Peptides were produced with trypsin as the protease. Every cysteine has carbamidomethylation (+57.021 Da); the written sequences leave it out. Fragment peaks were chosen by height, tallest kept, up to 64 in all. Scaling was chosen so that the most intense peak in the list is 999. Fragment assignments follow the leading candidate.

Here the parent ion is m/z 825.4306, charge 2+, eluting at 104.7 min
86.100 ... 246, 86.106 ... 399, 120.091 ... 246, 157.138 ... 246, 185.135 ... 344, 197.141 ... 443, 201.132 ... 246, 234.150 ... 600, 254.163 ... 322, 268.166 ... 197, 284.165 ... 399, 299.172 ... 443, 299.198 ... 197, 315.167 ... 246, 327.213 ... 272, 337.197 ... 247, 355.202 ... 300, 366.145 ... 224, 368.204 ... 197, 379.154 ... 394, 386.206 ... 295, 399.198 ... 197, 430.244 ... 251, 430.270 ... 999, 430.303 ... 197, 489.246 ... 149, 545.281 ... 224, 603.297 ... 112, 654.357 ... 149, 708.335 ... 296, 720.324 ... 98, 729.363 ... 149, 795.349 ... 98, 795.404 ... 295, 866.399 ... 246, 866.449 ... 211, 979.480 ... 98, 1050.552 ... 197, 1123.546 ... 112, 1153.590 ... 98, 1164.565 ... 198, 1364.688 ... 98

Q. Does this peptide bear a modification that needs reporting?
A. No reportable modification.

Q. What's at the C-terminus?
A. K, lysine.

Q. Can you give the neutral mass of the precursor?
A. 1648.847 Da, obtained as 2 × (m/z − 1.00728).

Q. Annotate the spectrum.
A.
| m/z | ion |
|---|---|
| 86.100 | a1 |
| 157.138 | a2 |
| 185.135 | b2 |
| 234.150 | y2 |
| 268.166 | b3-H2O |
| 284.165 | internal-PVS |
| 299.172 | internal-LNA |
| 315.167 | internal-SLN |
| 355.202 | b4-H2O |
| 386.206 | internal-SLNA |
| 430.270 | y4 |
| 545.281 | y5 |
| 654.357 | b7-NH3 |
| 708.335 | y6 |
| 795.404 | y7 |
| 866.449 | y8 |
| 979.480 | y9 |
| 1050.552 | y10 |
| 1164.565 | y11 |
| 1364.688 | y13 |

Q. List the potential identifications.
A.
1. IATSLNALASYDPVSK, 99%

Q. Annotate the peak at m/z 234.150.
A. Ion: y2. m/z: 234.150. Corresponds to the last 2 residues (SK), charge 1+.

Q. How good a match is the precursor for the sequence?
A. Theoretical m/z 825.4409; mass error -12.5 ppm.